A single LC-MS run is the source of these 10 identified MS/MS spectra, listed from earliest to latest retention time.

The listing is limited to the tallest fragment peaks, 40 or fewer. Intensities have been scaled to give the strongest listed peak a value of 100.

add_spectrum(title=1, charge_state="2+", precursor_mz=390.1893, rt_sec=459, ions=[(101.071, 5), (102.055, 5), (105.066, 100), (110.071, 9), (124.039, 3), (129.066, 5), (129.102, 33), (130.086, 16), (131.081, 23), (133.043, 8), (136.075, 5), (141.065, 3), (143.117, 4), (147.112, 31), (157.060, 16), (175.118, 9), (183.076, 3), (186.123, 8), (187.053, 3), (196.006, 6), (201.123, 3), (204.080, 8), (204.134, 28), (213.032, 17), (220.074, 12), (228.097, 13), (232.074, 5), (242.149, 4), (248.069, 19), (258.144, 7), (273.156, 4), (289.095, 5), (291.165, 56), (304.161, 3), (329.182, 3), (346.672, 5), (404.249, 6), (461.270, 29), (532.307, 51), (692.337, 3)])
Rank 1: SC[+57.0215]AGISGK (0.99)
Modifications: carbamidomethylation on C2
Chemical formula: C30H54N10O12S
Calculated monoisotopic mass: 778.3643 Da
Share of listed intensity explained: 61%
Cleavages seen: 7 of 7
Fragment annotation: 291.17 = y(3) | 532.31 = y(6) | 129.10 = y(1)-H2O | 147.11 = y(1) | 461.27 = y(5) | 204.13 = y(2) | 248.07 = b(2) | 130.09 = y(1)-NH3 | 220.07 = a(2) | 133.04 = imm C(cam) | 204.08 = int. C[+57.0215]A-CO | 186.12 = y(2)-H2O | 258.14 = y(6)-NH3^2 | 404.25 = y(4) | 129.07 = int. AG | 346.67 = y(7)^2 | 101.07 = int. AG-CO | 289.10 = int. C[+57.0215]AG | 232.07 = int. C[+57.0215]A | 242.15 = int. AGI | 273.16 = y(3)-H2O | 201.12 = int. IS | 692.34 = y(7) | 329.18 = int. AGIS

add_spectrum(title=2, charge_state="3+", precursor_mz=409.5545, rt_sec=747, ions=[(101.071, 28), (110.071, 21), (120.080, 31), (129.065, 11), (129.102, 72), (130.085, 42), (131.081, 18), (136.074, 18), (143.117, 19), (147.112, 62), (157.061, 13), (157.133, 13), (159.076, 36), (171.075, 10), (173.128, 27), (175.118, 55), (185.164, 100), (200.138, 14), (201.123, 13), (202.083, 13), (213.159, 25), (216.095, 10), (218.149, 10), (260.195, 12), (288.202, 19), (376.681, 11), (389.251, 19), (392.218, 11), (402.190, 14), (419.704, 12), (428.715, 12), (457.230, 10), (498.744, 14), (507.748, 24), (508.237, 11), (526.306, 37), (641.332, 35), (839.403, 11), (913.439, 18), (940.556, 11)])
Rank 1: LVTGSQDHTLR (0.99)
Modifications: none
Chemical formula: C51H87N17O18
Calculated monoisotopic mass: 1225.6415 Da
Share of listed intensity explained: 58%
Cleavages seen: 8 of 10
Fragment annotation: 185.16 = a(2) | 175.12 = y(1) | 526.31 = y(4) | 159.08 = int. TG | 641.33 = y(5) | 101.07 = imm Q | 173.13 = int. VT-CO | 213.16 = b(2) | 507.75 = y(9)^2 | 110.07 = imm H | 288.20 = y(2) | 389.25 = y(3) | 131.08 = int. TG-CO | 913.44 = y(8) | 498.74 = y(9)-H2O^2 | 201.12 = int. VT | 419.70 = b(8)^2 | 428.72 = y(7)^2 | 839.40 = y(7)-NH3 | 216.10 = int. SQ | 457.23 = y(8)^2

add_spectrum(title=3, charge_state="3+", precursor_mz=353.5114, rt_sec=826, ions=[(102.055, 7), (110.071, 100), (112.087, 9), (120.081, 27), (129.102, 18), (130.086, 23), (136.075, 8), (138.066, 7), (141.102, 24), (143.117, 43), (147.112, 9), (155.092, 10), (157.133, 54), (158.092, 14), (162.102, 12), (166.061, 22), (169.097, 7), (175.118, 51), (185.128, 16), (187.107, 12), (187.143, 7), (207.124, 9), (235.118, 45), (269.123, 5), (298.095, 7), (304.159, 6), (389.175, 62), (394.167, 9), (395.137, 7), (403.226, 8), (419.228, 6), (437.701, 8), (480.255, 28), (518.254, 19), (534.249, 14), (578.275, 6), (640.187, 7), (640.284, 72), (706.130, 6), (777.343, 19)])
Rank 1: LAPHC[+57.0215]SFAR (0.99)
Modifications: carbamidomethylation on C5
Chemical formula: C46H71N15O12S
Calculated monoisotopic mass: 1057.5127 Da
Share of listed intensity explained: 68%
Cleavages seen: 5 of 8
Fragment annotation: 110.07 = imm H | 640.28 = y(5) | 389.18 = y(6)^2 | 157.13 = a(2) | 175.12 = y(1) | 235.12 = int. PH | 480.26 = y(4) | 120.08 = imm F | 141.10 = int. AP-CO | 777.34 = y(6) | 185.13 = b(2) | 158.09 = y(1)-NH3 | 207.12 = int. PH-CO | 112.09 = imm R-NH3 | 437.70 = y(7)^2 | 395.14 = int. C[+57.0215]SF | 169.10 = int. AP | 298.10 = int. HC[+57.0215]

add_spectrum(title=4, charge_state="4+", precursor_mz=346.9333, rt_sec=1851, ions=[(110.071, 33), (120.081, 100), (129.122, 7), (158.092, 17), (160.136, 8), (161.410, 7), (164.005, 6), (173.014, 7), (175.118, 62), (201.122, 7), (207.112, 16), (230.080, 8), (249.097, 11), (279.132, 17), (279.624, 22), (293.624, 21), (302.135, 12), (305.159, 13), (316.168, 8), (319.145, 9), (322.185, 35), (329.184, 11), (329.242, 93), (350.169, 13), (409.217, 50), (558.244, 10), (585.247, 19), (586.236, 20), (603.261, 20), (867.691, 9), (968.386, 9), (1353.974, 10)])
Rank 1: QHAEHIFLSFR (0.90)
Modifications: none
Chemical formula: C64H93N19O16
Calculated monoisotopic mass: 1383.7048 Da
Share of listed intensity explained: 64%
Cleavages seen: 4 of 10
Fragment annotation: 120.08 = imm F | 175.12 = y(1) | 409.22 = y(3) | 322.19 = y(2) | 110.07 = imm H | 293.62 = b(5)-NH3^2 | 603.26 = b(5) | 586.24 = b(5)-NH3 | 585.25 = b(5)-H2O | 158.09 = y(1)-NH3 | 305.16 = y(2)-NH3 | 350.17 = b(6)-NH3^2 | 302.14 = b(5)^2 | 249.10 = b(2)-NH3 | 319.15 = b(3)-H2O | 201.12 = int. LS

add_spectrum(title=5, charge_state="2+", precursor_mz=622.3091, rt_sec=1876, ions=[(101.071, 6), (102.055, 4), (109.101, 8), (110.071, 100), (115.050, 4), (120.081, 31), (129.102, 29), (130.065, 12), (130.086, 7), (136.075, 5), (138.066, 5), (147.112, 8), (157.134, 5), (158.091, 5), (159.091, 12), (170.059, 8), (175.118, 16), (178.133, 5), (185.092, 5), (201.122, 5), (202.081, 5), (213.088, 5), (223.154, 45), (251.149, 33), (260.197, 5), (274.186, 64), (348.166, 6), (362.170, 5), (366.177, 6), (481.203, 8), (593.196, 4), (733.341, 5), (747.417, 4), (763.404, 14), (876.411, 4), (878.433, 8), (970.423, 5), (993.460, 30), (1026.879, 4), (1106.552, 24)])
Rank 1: HLDDINFDVR (0.99)
Modifications: none
Chemical formula: C54H82N16O18
Calculated monoisotopic mass: 1242.5993 Da
Share of listed intensity explained: 71%
Cleavages seen: 6 of 9
Fragment annotation: 110.07 = imm H | 274.19 = y(2) | 223.15 = a(2) | 251.15 = b(2) | 120.08 = imm F | 993.46 = y(8) | 1106.55 = y(9) | 175.12 = y(1) | 763.40 = y(6) | 878.43 = y(7) | 481.20 = b(4) | 348.17 = b(3)-H2O | 366.18 = b(3) | 158.09 = y(1)-NH3 | 970.42 = b(8) | 362.17 = int. FDV

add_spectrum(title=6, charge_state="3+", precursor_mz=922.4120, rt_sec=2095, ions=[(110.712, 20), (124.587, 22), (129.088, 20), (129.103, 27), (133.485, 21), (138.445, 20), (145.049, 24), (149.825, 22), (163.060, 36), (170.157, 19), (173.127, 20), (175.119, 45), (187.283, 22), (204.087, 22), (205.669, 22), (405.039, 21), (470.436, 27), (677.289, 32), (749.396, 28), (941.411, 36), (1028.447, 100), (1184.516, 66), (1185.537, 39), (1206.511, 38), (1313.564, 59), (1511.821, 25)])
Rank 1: DKAQETM[+15.9949]DSLAM[+15.9949]VEGVSSC[+57.0215]QDLYR (0.90)
Modifications: oxidation on M7, oxidation on M12 and carbamidomethylation on C19
Chemical formula: C111H181N31O45S3
Calculated monoisotopic mass: 2764.1990 Da
Share of listed intensity explained: 45%
Cleavages seen: 7 of 23
Fragment annotation: 1028.45 = y(8) | 1184.52 = y(10) | 1313.56 = y(11) | 175.12 = y(1) | 1206.51 = b(11) | 941.41 = y(7) | 677.29 = b(12)^2

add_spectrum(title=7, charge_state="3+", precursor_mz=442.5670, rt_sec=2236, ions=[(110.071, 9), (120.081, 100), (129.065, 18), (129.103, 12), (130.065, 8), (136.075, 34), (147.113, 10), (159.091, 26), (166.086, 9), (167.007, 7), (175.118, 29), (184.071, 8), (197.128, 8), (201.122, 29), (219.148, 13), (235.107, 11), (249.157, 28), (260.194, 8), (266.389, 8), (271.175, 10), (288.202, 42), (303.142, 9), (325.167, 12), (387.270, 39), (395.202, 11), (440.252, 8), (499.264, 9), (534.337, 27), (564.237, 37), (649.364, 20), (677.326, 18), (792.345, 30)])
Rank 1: YREDLDFVLR (0.99)
Modifications: none
Chemical formula: C60H92N16O18
Calculated monoisotopic mass: 1324.6776 Da
Share of listed intensity explained: 61%
Cleavages seen: 6 of 9
Fragment annotation: 120.08 = imm F | 288.20 = y(2) | 387.27 = y(3) | 564.24 = b(4) | 136.08 = imm Y | 792.35 = b(6) | 175.12 = y(1) | 534.34 = y(4) | 649.36 = y(5) | 677.33 = b(5) | 271.18 = y(2)-NH3 | 303.14 = b(2)-NH3

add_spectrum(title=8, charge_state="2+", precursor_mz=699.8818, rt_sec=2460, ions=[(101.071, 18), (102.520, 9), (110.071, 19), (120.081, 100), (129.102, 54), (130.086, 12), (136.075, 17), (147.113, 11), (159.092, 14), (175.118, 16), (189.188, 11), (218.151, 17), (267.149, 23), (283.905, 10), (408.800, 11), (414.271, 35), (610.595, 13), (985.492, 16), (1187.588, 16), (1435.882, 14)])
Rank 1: KQGWDWALPVAK (0.90)
Modifications: none
Chemical formula: C67H99N17O16
Calculated monoisotopic mass: 1397.7456 Da
Share of listed intensity explained: 41%
Cleavages seen: 3 of 11
Fragment annotation: 129.10 = y(1)-H2O | 414.27 = y(4) | 101.07 = imm Q | 218.15 = y(2) | 985.49 = b(8) | 159.09 = imm W | 130.09 = y(1)-NH3 | 147.11 = y(1)

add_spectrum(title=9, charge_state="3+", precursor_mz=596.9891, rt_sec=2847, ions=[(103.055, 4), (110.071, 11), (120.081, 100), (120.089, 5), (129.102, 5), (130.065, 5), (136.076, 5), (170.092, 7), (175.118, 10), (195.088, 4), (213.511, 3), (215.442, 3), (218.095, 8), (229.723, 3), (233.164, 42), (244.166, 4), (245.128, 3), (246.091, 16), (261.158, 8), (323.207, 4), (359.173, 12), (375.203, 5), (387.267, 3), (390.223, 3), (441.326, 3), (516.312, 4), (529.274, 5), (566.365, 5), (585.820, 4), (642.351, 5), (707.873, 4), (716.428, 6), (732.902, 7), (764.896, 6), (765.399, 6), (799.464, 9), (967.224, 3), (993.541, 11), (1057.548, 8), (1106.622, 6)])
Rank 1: FINMLLGHM[+15.9949]SIEVLR (0.99)
Modifications: oxidation on M9
Chemical formula: C80H133N21O21S2
Calculated monoisotopic mass: 1787.9426 Da
Share of listed intensity explained: 82%
Cleavages seen: 9 of 14
Fragment annotation: 120.08 = imm F | 233.16 = a(2) | 246.09 = int. NM | 359.17 = int. INM | 993.54 = y(9)-CH4SO | 110.07 = imm H | 175.12 = y(1) | 799.46 = y(7)-CH4SO | 1057.55 = y(9) | 218.10 = int. NM-CO | 261.16 = b(2) | 732.90 = y(13)-CH4SO^2 | 1106.62 = y(10)-CH4SO | 765.40 = y(13)^2 iso1 | 764.90 = y(13)^2 | 716.43 = y(6) | 529.27 = y(9)^2 | 375.20 = b(3) | 642.35 = y(11)^2 | 585.82 = y(10)^2 | 707.87 = y(12)^2 | 516.31 = y(4) | 195.09 = int. GH | 387.27 = y(3)

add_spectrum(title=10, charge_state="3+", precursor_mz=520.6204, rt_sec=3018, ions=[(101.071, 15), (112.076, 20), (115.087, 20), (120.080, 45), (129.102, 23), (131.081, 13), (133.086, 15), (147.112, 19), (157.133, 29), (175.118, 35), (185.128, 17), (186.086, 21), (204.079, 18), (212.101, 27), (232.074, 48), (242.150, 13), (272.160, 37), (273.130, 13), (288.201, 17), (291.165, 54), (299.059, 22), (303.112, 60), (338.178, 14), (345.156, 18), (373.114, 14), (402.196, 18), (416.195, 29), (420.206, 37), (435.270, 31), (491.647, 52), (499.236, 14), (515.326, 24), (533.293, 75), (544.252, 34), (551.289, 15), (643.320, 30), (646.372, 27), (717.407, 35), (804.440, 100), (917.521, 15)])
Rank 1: AC[+57.0215]ALQVLSAILEGSK (0.99)
Modifications: carbamidomethylation on C2
Chemical formula: C67H118N18O22S
Calculated monoisotopic mass: 1558.8389 Da
Share of listed intensity explained: 65%
Cleavages seen: 12 of 14
Fragment annotation: 804.44 = y(8) | 533.29 = y(5) | 303.11 = b(3) | 291.17 = y(3) | 232.07 = b(2) | 272.16 = int. LSA | 420.21 = y(4) | 717.41 = y(7) | 544.25 = b(5) | 643.32 = b(6) | 157.13 = int. AL-CO | 416.20 = b(4) | 646.37 = y(6) | 129.10 = y(1)-H2O | 147.11 = y(1) | 345.16 = int. C[+57.0215]AL | 204.08 = a(2) | 402.20 = y(4)-H2O | 185.13 = int. AL | 917.52 = y(9) | 101.07 = imm Q | 242.15 = int. LQ

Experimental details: Species: Homo sapiens. The sample was digested using trypsin. The fragmentation method was HCD, and the measurements were made on Q Exactive.